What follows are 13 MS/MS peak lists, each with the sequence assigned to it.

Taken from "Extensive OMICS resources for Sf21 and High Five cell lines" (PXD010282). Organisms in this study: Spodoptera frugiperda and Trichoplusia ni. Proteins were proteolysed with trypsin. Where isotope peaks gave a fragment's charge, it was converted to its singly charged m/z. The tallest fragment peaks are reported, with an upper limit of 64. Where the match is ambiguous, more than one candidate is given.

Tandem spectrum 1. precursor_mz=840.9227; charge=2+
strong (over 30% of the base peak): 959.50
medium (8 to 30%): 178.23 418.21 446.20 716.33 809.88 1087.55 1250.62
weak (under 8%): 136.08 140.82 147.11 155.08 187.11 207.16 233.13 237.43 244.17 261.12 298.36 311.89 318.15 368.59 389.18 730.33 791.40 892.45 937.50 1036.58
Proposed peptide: IYGPYGAPAGAYGAQPK
ID confidence: 90%
Other contenders: none
Molecular formula: C79H113N19O22
Share of listed intensity explained: 58%
Bond coverage: 6 of 16
Observed mass: 1679.831 Da
Residues whose order the peaks leave open: I1-P4, G6-A7, P8-A9, G10-Q15
Peak labels: 136.08 -> immonium Y; 147.11 -> y1; 155.08 -> internal-GP; 233.13 -> internal-PY-CO; 244.17 -> y2; 261.12 -> internal-PY; 318.15 -> internal-YGP; 389.18 -> internal-PYGA; 791.40 -> y8; 959.50 -> y10; 1087.55 -> y12; 1250.62 -> y13

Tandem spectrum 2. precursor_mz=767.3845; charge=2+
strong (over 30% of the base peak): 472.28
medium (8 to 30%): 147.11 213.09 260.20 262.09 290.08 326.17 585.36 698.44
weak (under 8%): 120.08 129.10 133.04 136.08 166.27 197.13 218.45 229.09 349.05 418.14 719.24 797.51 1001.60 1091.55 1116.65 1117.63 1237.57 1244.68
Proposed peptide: C[Carbamidomethyl]EQDGFVLLPDLK
ID confidence: 99%
Other contenders: none
Molecular formula: C68H108N16O22S
Share of listed intensity explained: 89%
Bond coverage: 9 of 12
Observed mass: 1532.754 Da
Residues whose order the peaks leave open: C1-E2, G5-F6, P10-D11
Peak labels: 120.08 -> immonium F; 129.10 -> y1-H2O; 133.04 -> a1; 147.11 -> y1; 213.09 -> internal-PD; 260.20 -> y2; 262.09 -> a2; 290.08 -> b2; 326.17 -> internal-LPD; 418.14 -> b3; 472.28 -> y4; 585.36 -> y5; 698.44 -> y6; 719.24 -> b6-H2O; 797.51 -> y7; 1001.60 -> y9; 1116.65 -> y10; 1244.68 -> y11

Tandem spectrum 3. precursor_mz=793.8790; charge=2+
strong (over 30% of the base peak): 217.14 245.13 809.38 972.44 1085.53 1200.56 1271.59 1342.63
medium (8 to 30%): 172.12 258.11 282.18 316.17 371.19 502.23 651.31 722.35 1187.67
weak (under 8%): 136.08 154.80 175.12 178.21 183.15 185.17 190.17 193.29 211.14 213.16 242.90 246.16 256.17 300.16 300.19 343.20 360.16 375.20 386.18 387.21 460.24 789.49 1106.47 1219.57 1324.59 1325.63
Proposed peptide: MIAADIYSAFEEAR
ID confidence: 99%
Other contenders: none
Molecular formula: C70H107N17O23S
Share of listed intensity explained: 86%
Bond coverage: 11 of 13
Observed mass: 1585.743 Da
Residues whose order the peaks leave open: M1-I2, F10-E11
Peak labels: 136.08 -> immonium Y; 175.12 -> y1; 217.14 -> a2; 245.13 -> b2; 246.16 -> y2; 256.17 -> internal-IAA; 258.11 -> internal-AAD; 300.16 -> internal-ADI; 316.17 -> b3; 371.19 -> internal-IAAD; 375.20 -> y3; 387.21 -> b4; 502.23 -> b5; 651.31 -> y5; 722.35 -> y6; 809.38 -> y7; 972.44 -> y8; 1085.53 -> y9; 1200.56 -> y10; 1271.59 -> y11; 1342.63 -> y12

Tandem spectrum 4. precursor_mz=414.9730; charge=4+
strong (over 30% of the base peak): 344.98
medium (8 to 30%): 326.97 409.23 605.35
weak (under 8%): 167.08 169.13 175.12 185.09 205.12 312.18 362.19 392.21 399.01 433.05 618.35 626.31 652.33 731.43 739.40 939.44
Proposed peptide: LPDKVDAPSEPVPHR
ID confidence: 90%
Other contenders: none
Molecular formula: C73H117N21O23
Share of listed intensity explained: 29%
Bond coverage: 5 of 14
Observed mass: 1655.863 Da
Residues whose order the peaks leave open: L1-A7, P8-E10, P11-V12
Peak labels: 175.12 -> y1; 205.12 -> y3++; 312.18 -> y2; 392.21 -> y3-NH3; 409.23 -> y3; 605.35 -> y5; 626.31 -> internal-PDKVDA; 739.40 -> b7

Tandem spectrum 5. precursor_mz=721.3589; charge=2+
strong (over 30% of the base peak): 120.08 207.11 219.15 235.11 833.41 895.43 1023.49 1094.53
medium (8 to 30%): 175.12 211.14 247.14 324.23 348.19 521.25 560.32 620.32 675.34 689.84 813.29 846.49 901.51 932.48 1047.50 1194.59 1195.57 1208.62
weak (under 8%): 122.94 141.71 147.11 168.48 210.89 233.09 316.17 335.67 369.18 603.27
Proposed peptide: SFLAGAPFAEFER
ID confidence: 90%
Other contenders: none
Molecular formula: C68H96N16O19
Share of listed intensity explained: 48%
Bond coverage: 5 of 12
Observed mass: 1440.703 Da
Residues whose order the peaks leave open: S1-F2, G5-A6, P7-E12
Peak labels: 120.08 -> immonium F; 175.12 -> y1; 207.11 -> a2; 235.11 -> b2; 316.17 -> internal-APF; 348.19 -> b3; 895.43 -> y7; 1023.49 -> y9; 1094.53 -> y10

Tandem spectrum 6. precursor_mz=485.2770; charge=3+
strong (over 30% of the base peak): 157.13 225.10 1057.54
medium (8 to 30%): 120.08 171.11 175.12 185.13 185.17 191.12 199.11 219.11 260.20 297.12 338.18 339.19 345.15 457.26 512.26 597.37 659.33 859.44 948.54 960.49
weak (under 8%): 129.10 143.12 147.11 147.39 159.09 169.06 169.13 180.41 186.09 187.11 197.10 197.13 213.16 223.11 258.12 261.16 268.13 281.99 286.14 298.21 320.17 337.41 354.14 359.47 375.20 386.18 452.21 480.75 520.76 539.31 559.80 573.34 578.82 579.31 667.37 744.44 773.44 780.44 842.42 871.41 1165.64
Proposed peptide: AIIVPTSIFHNNK
ID confidence: 99%
Other contenders: none
Molecular formula: C67H108N18O18
Share of listed intensity explained: 57%
Bond coverage: 10 of 12
Observed mass: 1452.809 Da
Residues whose order the peaks leave open: A1-I2, S7-I8
Peak labels: 120.08 -> immonium F; 129.10 -> y1-H2O; 147.11 -> y1; 157.13 -> a2; 169.13 -> internal-VP-CO; 171.11 -> internal-PT-CO; 185.13 -> b2; 185.17 -> internal-IV-CO; 197.13 -> internal-VP; 199.11 -> internal-PT; 213.16 -> internal-IV; 261.16 -> y2; 268.13 -> internal-PTS-H2O; 286.14 -> internal-PTS; 298.21 -> b3; 375.20 -> y3; 480.75 -> y8++; 512.26 -> y4; 520.76 -> y9-NH3++; 659.33 -> y5; 842.42 -> y7-NH3; 859.44 -> y7; 960.49 -> y8; 1057.54 -> y9

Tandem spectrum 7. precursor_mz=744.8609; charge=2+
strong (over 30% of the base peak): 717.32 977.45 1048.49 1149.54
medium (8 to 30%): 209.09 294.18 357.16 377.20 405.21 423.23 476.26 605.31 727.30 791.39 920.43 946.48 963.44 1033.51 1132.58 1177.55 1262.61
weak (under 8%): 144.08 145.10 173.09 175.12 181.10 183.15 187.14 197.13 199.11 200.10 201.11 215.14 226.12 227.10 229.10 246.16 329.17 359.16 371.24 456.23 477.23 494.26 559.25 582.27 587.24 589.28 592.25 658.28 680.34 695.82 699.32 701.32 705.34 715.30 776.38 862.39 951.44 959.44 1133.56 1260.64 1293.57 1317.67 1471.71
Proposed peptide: EPITAGEWEVMAR
ID confidence: 99%
Other contenders: none
Molecular formula: C65H101N17O21S
Share of listed intensity explained: 58%
Bond coverage: 12 of 12
Observed mass: 1487.707 Da
Residues whose order the peaks leave open: none
Peak labels: 145.10 -> internal-TA-CO; 173.09 -> internal-TA; 175.12 -> y1; 187.14 -> internal-IT-CO; 197.13 -> internal-IT-H2O; 199.11 -> a2; 209.09 -> b2-H2O; 215.14 -> internal-IT; 227.10 -> b2; 246.16 -> y2; 359.16 -> internal-TAGE; 377.20 -> y3; 423.23 -> b4-H2O; 476.26 -> y4; 494.26 -> b5-H2O; 605.31 -> y5; 680.34 -> y12++; 791.39 -> y6; 920.43 -> y7; 959.44 -> y8-H2O; 977.45 -> y8; 1048.49 -> y9; 1149.54 -> y10; 1262.61 -> y11

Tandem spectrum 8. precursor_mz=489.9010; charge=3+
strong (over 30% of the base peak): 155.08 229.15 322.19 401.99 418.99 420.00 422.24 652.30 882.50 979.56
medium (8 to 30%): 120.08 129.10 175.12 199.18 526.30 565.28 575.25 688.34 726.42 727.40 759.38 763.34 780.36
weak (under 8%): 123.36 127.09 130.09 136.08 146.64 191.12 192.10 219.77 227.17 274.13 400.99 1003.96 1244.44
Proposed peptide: GKEEMLQSQDFR
ID confidence: 90%
Other contenders: none
Molecular formula: C61H98N18O22S
Share of listed intensity explained: 29%
Bond coverage: 5 of 11
Observed mass: 1466.681 Da
Residues whose order the peaks leave open: G1-M5, S8-D10
Peak labels: 120.08 -> immonium F; 175.12 -> y1; 274.13 -> y4-H2O++; 322.19 -> y2; 575.25 -> b5; 652.30 -> y5; 688.34 -> b6; 763.34 -> y6-NH3; 780.36 -> y6

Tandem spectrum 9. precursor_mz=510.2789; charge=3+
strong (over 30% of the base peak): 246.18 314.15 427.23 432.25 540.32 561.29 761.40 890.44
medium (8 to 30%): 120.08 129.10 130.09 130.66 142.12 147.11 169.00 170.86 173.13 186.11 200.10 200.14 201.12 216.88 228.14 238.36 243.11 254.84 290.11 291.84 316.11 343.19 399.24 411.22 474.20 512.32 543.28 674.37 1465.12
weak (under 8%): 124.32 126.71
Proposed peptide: AQNIIVESIEGEVK
ID confidence: 99%
Other contenders: none
Molecular formula: C66H113N17O24
Share of listed intensity explained: 80%
Bond coverage: 11 of 13
Observed mass: 1527.815 Da
Residues whose order the peaks leave open: A1-Q2, G11-E12
Peak labels: 129.10 -> y1-H2O; 130.09 -> y1-NH3; 147.11 -> y1; 173.13 -> internal-SI-CO; 200.10 -> b2; 200.14 -> internal-NI-CO; 201.12 -> internal-SI; 228.14 -> internal-NI; 243.11 -> internal-QN; 246.18 -> y2; 314.15 -> b3; 316.11 -> internal-EGE; 427.23 -> b4; 432.25 -> y4; 512.32 -> a5; 540.32 -> b5; 543.28 -> y5-H2O; 561.29 -> y5; 674.37 -> y6; 761.40 -> y7; 890.44 -> y8

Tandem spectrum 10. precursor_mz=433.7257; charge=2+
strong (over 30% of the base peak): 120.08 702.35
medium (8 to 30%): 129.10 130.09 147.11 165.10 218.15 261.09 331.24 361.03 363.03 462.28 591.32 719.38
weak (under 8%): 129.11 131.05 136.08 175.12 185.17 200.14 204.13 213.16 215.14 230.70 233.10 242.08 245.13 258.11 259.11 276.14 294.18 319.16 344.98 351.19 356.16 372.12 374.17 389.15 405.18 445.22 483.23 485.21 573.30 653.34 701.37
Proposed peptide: FQEMLAK
ID confidence: 99%
Other contenders: none
Molecular formula: C39H63N9O11S
Share of listed intensity explained: 76%
Bond coverage: 6 of 6
Observed mass: 865.437 Da
Residues whose order the peaks leave open: none
Peak labels: 120.08 -> immonium F; 129.10 -> y1-H2O; 130.09 -> y1-NH3; 147.11 -> y1; 200.14 -> y2-H2O; 218.15 -> y2; 233.10 -> internal-EM-CO; 245.13 -> internal-ML; 258.11 -> internal-QE; 259.11 -> b2-NH3; 261.09 -> internal-EM; 276.14 -> b2; 331.24 -> y3; 351.19 -> y6-H2O++; 356.16 -> internal-EML-H2O; 374.17 -> internal-EML; 389.15 -> internal-QEM; 405.18 -> b3; 445.22 -> internal-EMLA; 462.28 -> y4; 591.32 -> y5; 701.37 -> y6-H2O; 702.35 -> y6-NH3; 719.38 -> y6

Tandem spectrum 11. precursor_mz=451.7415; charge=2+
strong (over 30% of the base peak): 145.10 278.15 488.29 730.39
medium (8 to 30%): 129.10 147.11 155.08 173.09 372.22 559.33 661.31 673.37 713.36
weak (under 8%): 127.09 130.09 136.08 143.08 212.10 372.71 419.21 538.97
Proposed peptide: ATGNAPIMK
ID confidence: 99%
Other contenders: none
Molecular formula: C38H67N11O12S
Share of listed intensity explained: 84%
Bond coverage: 6 of 8
Observed mass: 901.468 Da
Residues whose order the peaks leave open: A1-T2, P6-I7
Peak labels: 129.10 -> y1-H2O; 130.09 -> y1-NH3; 145.10 -> a2; 147.11 -> y1; 155.08 -> b2-H2O; 173.09 -> b2; 212.10 -> b3-H2O; 278.15 -> y2; 488.29 -> y4; 559.33 -> y5; 673.37 -> y6; 713.36 -> y7-NH3; 730.39 -> y7

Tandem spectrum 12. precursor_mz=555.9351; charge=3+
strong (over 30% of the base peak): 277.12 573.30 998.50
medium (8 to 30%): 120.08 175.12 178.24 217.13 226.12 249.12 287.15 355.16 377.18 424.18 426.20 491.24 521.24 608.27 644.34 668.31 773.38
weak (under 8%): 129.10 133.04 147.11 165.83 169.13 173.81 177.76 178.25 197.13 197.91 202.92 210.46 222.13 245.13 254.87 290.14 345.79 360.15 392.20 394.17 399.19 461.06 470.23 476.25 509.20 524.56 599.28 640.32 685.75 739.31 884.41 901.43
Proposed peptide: FEFPFPQEAPVSDR
ID confidence: 99%
Other contenders: none
Molecular formula: C78H108N18O23
Share of listed intensity explained: 85%
Bond coverage: 12 of 13
Observed mass: 1664.783 Da
Residues whose order the peaks leave open: F1-E2
Peak labels: 120.08 -> immonium F; 169.13 -> internal-PV-CO; 175.12 -> y1; 197.13 -> internal-PV; 217.13 -> internal-FP-CO; 226.12 -> internal-PQ; 245.13 -> internal-FP; 249.12 -> a2; 277.12 -> b2; 287.15 -> y5++; 290.14 -> y2; 355.16 -> internal-PQE; 360.15 -> y3-NH3; 377.18 -> y3; 392.20 -> internal-FPF; 399.19 -> internal-PVSD; 424.18 -> b3; 426.20 -> internal-PQEA; 476.25 -> y4; 491.24 -> y9-NH3++; 521.24 -> b4; 573.30 -> y5; 599.28 -> internal-PFPQE; 644.34 -> y6; 668.31 -> b5; 773.38 -> y7; 884.41 -> y8-NH3; 901.43 -> y8; 998.50 -> y9

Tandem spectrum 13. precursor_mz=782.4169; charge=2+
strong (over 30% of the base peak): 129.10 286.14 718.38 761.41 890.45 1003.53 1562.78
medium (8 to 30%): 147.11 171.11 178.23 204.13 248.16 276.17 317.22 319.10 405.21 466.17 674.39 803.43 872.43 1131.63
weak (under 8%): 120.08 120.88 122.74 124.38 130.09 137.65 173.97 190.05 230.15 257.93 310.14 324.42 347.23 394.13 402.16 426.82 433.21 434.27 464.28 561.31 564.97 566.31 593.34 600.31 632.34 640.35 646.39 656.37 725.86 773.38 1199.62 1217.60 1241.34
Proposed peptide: LGDFKIEPTESVTK
ID confidence: 99%
Other contenders: none
Molecular formula: C70H114N16O24
Share of listed intensity explained: 61%
Bond coverage: 10 of 13
Observed mass: 1562.819 Da
Residues whose order the peaks leave open: L1-G2, P8-E10
Peak labels: 120.08 -> immonium F; 129.10 -> y1-H2O; 130.09 -> y1-NH3; 147.11 -> y1; 171.11 -> b2; 230.15 -> y2-H2O; 248.16 -> y2; 276.17 -> internal-FK; 286.14 -> b3; 347.23 -> y3; 405.21 -> a4; 433.21 -> b4; 434.27 -> y4; 561.31 -> b5; 566.31 -> y10++; 646.39 -> a6; 656.37 -> b6-H2O; 674.39 -> b6; 761.41 -> y7; 803.43 -> b7; 872.43 -> y8-H2O; 890.45 -> y8; 1003.53 -> y9; 1131.63 -> y10; 1217.60 -> b11